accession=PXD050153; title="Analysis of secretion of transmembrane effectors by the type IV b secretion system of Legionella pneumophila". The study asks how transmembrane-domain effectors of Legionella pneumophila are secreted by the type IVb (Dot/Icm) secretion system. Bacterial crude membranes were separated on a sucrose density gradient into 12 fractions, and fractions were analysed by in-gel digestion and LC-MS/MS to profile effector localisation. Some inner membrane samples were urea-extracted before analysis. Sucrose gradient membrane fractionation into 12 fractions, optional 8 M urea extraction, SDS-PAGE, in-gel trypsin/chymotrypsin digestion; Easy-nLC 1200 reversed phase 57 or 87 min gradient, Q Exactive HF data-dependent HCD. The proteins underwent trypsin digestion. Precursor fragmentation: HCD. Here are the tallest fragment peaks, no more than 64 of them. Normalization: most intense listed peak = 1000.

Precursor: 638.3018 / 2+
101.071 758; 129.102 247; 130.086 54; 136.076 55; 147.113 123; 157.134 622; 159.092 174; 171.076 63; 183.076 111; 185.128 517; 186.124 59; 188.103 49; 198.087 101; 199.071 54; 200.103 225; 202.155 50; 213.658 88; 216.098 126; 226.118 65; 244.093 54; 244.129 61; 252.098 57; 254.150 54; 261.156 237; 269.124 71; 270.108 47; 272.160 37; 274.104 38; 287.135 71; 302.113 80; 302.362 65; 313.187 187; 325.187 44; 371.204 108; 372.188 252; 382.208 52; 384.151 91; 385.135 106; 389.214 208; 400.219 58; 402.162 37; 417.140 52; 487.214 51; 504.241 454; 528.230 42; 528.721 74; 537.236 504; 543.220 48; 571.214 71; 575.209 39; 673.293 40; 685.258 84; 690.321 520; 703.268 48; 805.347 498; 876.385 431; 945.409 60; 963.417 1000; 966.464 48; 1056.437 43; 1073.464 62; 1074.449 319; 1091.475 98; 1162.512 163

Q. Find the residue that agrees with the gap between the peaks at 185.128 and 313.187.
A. Subtraction gives 128.059, which matches the residue mass of glutamine (Q) (128.059).

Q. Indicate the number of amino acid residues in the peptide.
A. The peptide is 11 residues long.

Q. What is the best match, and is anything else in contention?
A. LAQSADWDQNK
Chance of being right: 0.99
Other candidates: -

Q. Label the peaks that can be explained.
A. {"101.071": "Q immonium", "129.102": "y_1-H2O", "130.086": "y_1-NH3", "147.113": "y_1", "157.134": "a_2", "159.092": "W immonium", "185.128": "b_2", "188.103": "int(QS-CO)", "198.087": "int(QS-H2O)", "200.103": "int(AQ)", "216.098": "int(QS)", "244.093": "int(DQ)", "244.129": "y_2-NH3", "261.156": "y_2", "269.124": "int(AQS-H2O)", "274.104": "int(SAD)", "287.135": "int(AQS)", "302.113": "int(DW)", "313.187": "b_3", "371.204": "y_3-H2O", "372.188": "y_3-NH3", "382.208": "b_4-H2O", "389.214": "y_3", "400.219": "b_4", "402.162": "int(QSAD)", "417.140": "int(DWD)", "487.214": "y_4-NH3", "504.241": "y_4", "537.236": "y_9-H2O++", "673.293": "y_5-NH3", "690.321": "y_5", "805.347": "y_6", "876.385": "y_7", "945.409": "y_8-H2O", "963.417": "y_8", "1073.464": "y_9-H2O", "1074.449": "y_9-NH3", "1091.475": "y_9", "1162.512": "y_10"}